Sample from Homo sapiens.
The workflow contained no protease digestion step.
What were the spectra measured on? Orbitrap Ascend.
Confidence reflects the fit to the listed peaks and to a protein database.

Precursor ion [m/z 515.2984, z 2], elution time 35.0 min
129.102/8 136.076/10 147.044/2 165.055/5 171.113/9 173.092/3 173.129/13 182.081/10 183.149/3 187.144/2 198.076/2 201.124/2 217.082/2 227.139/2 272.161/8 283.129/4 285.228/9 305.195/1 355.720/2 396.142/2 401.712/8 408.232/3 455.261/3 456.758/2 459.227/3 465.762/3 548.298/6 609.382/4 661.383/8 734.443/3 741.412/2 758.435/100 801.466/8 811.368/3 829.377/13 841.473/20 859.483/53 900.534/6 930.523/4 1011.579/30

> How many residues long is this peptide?
Number of residues: 9.

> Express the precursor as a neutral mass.
Using (m/z − 1.00728) × 2, the mass is 1028.582 Da.

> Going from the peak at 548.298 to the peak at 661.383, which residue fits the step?
The difference is 113.085, which corresponds to leucine or isoleucine (L/I), residue mass 113.084.

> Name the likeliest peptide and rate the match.
VATPLNRKM
Match probability: 99%

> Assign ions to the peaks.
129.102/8 [?] 136.076/10 [?] 147.044/2 [?] 165.055/5 [?] 171.113/9 [b2] 173.092/3 [AT internal] 173.129/13 [?] 182.081/10 [?] 183.149/3 [?] 187.144/2 [?] 198.076/2 [?] 201.124/2 [?] 217.082/2 [?] 227.139/2 [?] 272.161/8 [b3] 283.129/4 [?] 285.228/9 [?] 305.195/1 [?] 355.720/2 [?] 396.142/2 [?] 401.712/8 [?] 408.232/3 [?] 455.261/3 [?] 456.758/2 [y8-18^2+] 459.227/3 [?] 465.762/3 [y8^2+] 548.298/6 [y4] 609.382/4 [PLNRK internal] 661.383/8 [y5] 734.443/3 [?] 741.412/2 [y6-17] 758.435/100 [y6] 801.466/8 [?] 811.368/3 [?] 829.377/13 [?] 841.473/20 [y7-18] 859.483/53 [y7] 900.534/6 [?] 930.523/4 [y8] 1011.579/30 [?]

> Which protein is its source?
Prenylcysteine oxidase 1 (PCYOX1, Q9UHG3), residues 313 to 321.

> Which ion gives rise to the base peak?
You are looking at y6 at m/z 758.435, which corresponds to the last 6 residues (PLNRKM), charge 1+.

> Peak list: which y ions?
y4, y5, y6, y7 and y8.